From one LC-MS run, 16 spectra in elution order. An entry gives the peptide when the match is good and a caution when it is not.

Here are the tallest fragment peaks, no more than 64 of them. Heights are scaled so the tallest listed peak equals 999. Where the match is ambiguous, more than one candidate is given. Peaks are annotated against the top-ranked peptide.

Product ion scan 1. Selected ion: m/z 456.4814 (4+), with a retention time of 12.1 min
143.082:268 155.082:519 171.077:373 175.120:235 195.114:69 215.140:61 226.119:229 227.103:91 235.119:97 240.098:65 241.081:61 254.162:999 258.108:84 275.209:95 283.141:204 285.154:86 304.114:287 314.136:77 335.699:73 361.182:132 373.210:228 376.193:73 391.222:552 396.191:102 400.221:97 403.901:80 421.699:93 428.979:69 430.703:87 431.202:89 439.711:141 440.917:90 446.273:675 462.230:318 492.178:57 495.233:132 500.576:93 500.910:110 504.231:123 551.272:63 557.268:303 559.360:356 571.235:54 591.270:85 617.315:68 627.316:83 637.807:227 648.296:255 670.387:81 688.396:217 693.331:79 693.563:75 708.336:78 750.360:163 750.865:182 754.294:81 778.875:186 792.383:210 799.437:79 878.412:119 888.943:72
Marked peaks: 227.103: internal PE | 235.119: internal PH | 240.098: internal EQ-H2O | 254.162: b2 | 258.108: internal EQ | 275.209: y2 | 285.154: internal IGN | 304.114: internal ESS | 314.136: internal PES | 335.699: y6-H2O^2+ | 373.210: b3-H2O | 391.222: b3 | 396.191: b7^2+ | 400.221: y7-NH3^2+ | 430.703: b8-H2O^2+ | 431.202: b8-NH3^2+ | 439.711: b8^2+ | 446.273: y4 | 495.233: b9-H2O^2+ | 504.231: b9^2+ | 559.360: y5 | 617.315: b5 | 670.387: y6-H2O | 688.396: y6 | 708.336: y13-NH3^2+ | 799.437: y7-NH3 | 878.412: b8
Matches:
#1 RPHPESSSEQEIGNKK (prob. 0.99)

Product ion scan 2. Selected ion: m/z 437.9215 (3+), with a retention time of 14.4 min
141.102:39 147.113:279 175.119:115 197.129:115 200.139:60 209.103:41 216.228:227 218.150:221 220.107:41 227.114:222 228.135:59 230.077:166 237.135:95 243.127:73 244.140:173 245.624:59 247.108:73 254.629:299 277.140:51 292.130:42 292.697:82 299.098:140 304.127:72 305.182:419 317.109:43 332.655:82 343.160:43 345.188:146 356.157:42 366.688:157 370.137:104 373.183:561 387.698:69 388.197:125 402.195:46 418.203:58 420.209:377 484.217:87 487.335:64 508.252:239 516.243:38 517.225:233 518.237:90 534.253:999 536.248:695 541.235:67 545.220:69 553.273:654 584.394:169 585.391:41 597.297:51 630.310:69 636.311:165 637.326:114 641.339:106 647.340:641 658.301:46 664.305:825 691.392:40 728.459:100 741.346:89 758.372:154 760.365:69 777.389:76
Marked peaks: 175.119: y1 | 200.139: y3-NH3^2+ | 227.114: b2-NH3 | 243.127: b5^2+ | 244.140: b2 | 292.697: y5^2+ | 388.197: b4 | 487.335: y4 | 641.339: b7
Matches:
#1 SRGSPVGSPALKR (prob. 0.90)
Looks chimeric with: SREYQLNDSAK (3+), giving 147.113: y1 | 218.150: y2 | 305.182: y3 | 373.183: b3 | 420.209: y4 | 534.253: y5 | 536.248: b4 | 647.340: y6 | 664.305: b5 | 777.389: b6

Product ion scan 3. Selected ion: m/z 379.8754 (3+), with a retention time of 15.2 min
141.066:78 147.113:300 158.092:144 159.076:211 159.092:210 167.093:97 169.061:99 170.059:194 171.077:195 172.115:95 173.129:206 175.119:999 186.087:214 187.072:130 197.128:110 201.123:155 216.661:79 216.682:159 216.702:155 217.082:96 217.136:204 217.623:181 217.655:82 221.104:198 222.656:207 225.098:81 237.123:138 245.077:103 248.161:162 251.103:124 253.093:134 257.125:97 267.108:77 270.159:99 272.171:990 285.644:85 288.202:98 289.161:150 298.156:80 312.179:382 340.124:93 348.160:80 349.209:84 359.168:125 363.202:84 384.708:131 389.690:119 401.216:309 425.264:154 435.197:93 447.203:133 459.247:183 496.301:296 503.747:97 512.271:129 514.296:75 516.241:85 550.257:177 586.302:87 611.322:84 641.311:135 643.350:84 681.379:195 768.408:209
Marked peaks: 158.092: y1-NH3 | 175.119: y1 | 257.125: b3 | 312.179: y2 | 384.708: y7^2+ | 425.264: y3 | 496.301: y4 | 681.379: y6 | 768.408: y7
Matches:
#1 AGQLSGQALHR (prob. 0.99)

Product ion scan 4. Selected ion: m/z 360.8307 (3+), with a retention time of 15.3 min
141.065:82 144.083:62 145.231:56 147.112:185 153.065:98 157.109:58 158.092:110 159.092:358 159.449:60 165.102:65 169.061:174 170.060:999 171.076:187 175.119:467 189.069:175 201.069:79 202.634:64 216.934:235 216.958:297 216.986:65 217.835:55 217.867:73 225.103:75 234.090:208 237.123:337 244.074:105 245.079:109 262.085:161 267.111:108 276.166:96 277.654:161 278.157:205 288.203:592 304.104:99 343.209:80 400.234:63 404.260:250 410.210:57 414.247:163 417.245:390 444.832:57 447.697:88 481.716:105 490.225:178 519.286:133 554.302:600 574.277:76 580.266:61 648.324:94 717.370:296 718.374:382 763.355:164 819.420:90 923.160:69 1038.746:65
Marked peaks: 147.112: y1 | 159.092: W immonium | 202.634: y3^2+ | 404.260: y3 | 447.697: y7^2+ | 519.286: y4 | 648.324: y5 | 763.355: y6
Matches:
#1 WMDEDTRK (prob. 0.90)

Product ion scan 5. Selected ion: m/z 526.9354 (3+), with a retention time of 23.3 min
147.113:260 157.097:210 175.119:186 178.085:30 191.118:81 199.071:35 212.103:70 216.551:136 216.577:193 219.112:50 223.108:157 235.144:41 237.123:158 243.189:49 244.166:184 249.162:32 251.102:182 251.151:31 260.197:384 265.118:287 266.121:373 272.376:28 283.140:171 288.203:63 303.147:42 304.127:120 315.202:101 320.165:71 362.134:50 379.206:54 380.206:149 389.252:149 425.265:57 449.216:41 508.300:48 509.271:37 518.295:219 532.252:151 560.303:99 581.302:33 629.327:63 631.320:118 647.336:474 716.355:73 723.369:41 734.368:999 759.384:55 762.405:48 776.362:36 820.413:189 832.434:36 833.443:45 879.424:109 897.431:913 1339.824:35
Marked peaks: 147.113: y1 | 244.166: y2 | 303.147: b2-NH3 | 532.252: b4 | 560.303: y6 | 631.320: b5 | 723.369: y7 | 759.384: b6 | 820.413: y8
Matches:
#1 YRPDVQPYSTAGPK (prob. 0.90)

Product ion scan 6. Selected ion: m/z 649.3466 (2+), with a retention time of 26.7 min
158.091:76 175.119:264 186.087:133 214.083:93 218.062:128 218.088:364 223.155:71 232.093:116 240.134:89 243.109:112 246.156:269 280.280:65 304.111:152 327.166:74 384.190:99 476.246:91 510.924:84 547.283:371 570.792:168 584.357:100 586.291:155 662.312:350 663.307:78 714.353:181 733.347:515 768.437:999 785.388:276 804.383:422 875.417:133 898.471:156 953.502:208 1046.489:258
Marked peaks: 158.091: y1-NH3 | 175.119: y1 | 214.083: b3-H2O | 232.093: b3 | 327.166: b4-H2O | 384.190: b5-H2O | 584.357: y5 | 714.353: b8 | 768.437: y7 | 953.502: y9
Matches:
#1 SGSLGQPSPLAQR (prob. 0.90)
Looks chimeric with: TREAQQALGNAAADATEAR (3+), giving 246.156: y2 | 476.246: y4 | 547.283: y5 | 586.291: b5 | 662.312: y6 | 733.347: y7 | 785.388: b7 | 804.383: y8 | 875.417: y9 | 898.471: b8 | 1046.489: y11

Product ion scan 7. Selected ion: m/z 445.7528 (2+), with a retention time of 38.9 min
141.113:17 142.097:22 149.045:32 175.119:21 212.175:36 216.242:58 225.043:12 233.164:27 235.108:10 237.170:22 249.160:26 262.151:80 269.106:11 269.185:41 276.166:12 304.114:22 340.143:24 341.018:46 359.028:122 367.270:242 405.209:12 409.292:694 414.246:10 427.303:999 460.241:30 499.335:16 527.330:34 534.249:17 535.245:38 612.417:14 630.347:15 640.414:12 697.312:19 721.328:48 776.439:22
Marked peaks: 233.164: a2 | 460.241: y4 | 630.347: y6
Matches:
#1 LFAVPSEK (prob. 0.90)
Looks chimeric with: RISGLIYEETR (3+), giving 175.119: y1 | 276.166: y2 | 405.209: y3 | 414.246: b4 | 527.330: b5 | 534.249: y4 | 640.414: b6 | 697.312: y5

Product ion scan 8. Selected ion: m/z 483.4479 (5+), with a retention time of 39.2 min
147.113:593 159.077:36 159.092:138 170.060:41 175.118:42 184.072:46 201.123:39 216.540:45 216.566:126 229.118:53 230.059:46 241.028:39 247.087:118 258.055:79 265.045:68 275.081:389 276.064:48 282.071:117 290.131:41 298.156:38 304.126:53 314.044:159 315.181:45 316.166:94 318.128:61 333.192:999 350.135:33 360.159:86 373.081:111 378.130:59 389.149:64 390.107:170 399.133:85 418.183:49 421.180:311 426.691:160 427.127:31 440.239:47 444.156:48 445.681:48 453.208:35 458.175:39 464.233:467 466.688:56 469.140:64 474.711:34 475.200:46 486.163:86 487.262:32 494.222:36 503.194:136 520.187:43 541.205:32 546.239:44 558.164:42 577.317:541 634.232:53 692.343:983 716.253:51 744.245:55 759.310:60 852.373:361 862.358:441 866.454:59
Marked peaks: 175.118: y1 | 201.123: b2 | 440.239: y3
Matches:
#1 SIRPFKVETSDEEINDLHQR (prob. 0.60)

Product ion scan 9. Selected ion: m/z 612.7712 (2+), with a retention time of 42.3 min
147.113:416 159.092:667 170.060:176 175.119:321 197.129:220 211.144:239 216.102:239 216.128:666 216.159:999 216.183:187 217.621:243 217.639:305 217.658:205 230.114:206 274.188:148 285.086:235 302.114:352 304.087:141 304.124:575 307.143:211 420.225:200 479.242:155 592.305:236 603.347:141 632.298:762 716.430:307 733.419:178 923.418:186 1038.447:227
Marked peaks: 147.113: y1 | 159.092: W immonium | 302.114: b2 | 307.143: y2 | 420.225: y3 | 632.298: y5 | 923.418: y7 | 1038.447: y8
Matches:
#1 WDYQPDIC(cam)K (prob. 0.99)

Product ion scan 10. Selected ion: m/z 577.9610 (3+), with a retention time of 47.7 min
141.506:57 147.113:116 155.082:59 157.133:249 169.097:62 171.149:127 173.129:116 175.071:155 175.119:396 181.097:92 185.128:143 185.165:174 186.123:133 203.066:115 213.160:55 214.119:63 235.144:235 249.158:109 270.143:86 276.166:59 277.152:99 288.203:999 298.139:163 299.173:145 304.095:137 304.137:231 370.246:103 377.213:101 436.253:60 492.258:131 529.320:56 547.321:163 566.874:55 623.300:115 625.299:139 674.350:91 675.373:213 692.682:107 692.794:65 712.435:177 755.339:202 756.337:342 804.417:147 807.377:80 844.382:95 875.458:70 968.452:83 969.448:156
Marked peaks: 175.119: y1 | 276.166: y2 | 377.213: y3 | 547.321: y5 | 675.373: y7 | 804.417: y8 | 875.458: y9
Matches:
#1 ASMQPTQIAEGAGITTR (prob. 0.90)

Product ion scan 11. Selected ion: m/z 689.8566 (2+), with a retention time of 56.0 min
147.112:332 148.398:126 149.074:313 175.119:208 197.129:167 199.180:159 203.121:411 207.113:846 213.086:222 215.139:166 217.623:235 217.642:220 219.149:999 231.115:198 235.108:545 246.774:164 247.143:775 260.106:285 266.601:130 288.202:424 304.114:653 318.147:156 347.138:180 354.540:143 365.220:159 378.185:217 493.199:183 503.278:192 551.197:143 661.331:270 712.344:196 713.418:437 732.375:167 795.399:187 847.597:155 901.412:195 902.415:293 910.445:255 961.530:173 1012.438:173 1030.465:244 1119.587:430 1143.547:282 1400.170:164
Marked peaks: 147.112: y1 | 260.106: b2 | 347.138: b3 | 503.278: y5 | 713.418: y7 | 961.530: y9 | 1119.587: y11
Matches:
#1 MQSATFPIAADVK (prob. 0.99)

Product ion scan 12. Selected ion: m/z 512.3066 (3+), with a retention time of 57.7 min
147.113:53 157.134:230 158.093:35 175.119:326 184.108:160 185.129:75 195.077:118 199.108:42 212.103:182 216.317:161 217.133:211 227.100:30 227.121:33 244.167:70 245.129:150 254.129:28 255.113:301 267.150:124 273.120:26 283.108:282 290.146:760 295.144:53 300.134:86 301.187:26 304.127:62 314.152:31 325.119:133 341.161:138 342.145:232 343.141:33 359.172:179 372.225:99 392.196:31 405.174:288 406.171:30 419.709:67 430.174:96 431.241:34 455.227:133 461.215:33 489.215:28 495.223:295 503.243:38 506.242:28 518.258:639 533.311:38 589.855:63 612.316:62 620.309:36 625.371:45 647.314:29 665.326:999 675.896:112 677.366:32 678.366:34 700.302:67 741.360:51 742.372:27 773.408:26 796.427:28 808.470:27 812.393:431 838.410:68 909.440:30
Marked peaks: 157.134: a2 | 158.093: y1-NH3 | 175.119: y1 | 185.129: b2 | 533.311: y9^2+ | 589.855: y10^2+ | 625.371: y11^2+ | 675.896: y12^2+ | 796.427: y7
Matches:
#1 AITAILRPPLEQGR (prob. 0.90)
Looks chimeric with: NPFFLDDR (2+), giving 212.103: b2 | 290.146: y2 | 359.172: b3 | 405.174: y3 | 506.242: b4 | 518.258: y4 | 665.326: y5 | 812.393: y6

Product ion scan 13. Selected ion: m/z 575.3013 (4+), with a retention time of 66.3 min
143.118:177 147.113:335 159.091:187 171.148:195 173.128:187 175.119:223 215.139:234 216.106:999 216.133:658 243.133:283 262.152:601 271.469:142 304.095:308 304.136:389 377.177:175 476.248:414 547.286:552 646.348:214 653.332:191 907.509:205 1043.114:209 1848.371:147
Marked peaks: 175.119: y1 | 262.152: y2 | 377.177: y3 | 476.248: y4 | 547.286: y5 | 646.348: y6 | 653.332: b13^2+
Matches:
#1 GRGPELLGSHETALFSVAVDSR (prob. 0.90)

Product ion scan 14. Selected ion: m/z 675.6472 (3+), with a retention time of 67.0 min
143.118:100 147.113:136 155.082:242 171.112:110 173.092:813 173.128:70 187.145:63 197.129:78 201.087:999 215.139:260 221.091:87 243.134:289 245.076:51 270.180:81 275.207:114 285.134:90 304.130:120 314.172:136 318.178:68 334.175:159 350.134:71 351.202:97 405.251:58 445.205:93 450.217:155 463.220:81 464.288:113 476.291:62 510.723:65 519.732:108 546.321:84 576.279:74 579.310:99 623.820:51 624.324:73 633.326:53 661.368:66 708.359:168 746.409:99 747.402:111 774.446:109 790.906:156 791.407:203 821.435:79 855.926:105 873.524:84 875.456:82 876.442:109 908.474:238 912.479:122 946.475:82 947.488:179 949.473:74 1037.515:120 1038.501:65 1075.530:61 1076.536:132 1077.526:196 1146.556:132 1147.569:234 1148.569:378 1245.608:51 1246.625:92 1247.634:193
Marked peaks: 147.113: y1 | 285.134: b2 | 334.175: y3-NH3 | 351.202: y3 | 464.288: y4 | 579.310: y5 | 708.359: y6 | 821.435: y7 | 908.474: y8 | 1037.515: y9
Matches:
#1 HFKMEDEAESLEDLGFK (prob. 0.90)
Looks chimeric with: AELEYGLVAEAEAEAAEKK (3+), giving 201.087: b2 | 275.207: y2 | 314.172: b3 | 546.321: y5 | 746.409: y7 | 875.456: b8 | 1075.530: b10

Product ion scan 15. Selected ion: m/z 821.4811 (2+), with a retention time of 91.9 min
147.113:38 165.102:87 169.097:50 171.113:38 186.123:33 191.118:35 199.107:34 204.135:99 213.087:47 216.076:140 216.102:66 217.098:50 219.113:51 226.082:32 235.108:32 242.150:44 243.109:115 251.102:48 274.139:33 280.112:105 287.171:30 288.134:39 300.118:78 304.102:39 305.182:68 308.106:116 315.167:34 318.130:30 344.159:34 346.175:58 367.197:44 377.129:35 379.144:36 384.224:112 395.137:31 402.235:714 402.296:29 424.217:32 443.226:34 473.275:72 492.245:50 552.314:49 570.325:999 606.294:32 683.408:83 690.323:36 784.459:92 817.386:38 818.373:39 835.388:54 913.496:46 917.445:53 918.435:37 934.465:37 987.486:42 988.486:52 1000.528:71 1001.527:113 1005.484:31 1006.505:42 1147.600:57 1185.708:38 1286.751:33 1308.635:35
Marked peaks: 147.113: y1 | 226.082: b2-NH3 | 243.109: b2 | 1185.708: y11 | 1286.751: y12
Matches:
#1 NQITGIQSSILQVLK (prob. 0.90)
Looks chimeric with: YSIQNTQVAFC(cam)FSETIPAPTGK (3+), giving 204.135: y2 | 251.102: b2 | 305.182: y3 | 402.235: y4 | 473.275: y5 | 492.245: b4 | 570.325: y6 | 683.408: y7 | 784.459: y8 | 835.388: b7 | 913.496: y9 | 934.465: b8 | 1000.528: y10 | 1147.600: y11

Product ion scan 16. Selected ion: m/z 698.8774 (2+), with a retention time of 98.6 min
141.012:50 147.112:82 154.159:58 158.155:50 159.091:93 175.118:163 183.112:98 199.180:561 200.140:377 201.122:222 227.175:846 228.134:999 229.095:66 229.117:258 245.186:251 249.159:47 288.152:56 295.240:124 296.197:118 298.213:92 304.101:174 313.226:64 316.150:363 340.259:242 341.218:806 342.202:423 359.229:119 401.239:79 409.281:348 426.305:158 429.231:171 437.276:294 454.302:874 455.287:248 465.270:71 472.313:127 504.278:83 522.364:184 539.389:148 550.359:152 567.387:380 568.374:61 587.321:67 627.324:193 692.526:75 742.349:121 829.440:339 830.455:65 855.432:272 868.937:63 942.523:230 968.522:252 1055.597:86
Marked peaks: 175.118: y1 | 288.152: a3 | 316.150: b3 | 401.239: a4 | 429.231: b4 | 627.324: y5 | 742.349: y6 | 855.432: y7 | 968.522: y8
Matches:
#1 SDLLILDFGTFR (prob. 0.85)

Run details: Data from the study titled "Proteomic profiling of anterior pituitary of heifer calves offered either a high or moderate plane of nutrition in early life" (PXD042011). Derived from Bos taurus. Conditions of this sample: material: anterior pituitary; treatment: high plane of nutrition; time: 21 weeks of age. Protease: trypsin. The instrument in this experiment was Q Exactive HF; ions were fragmented by HCD.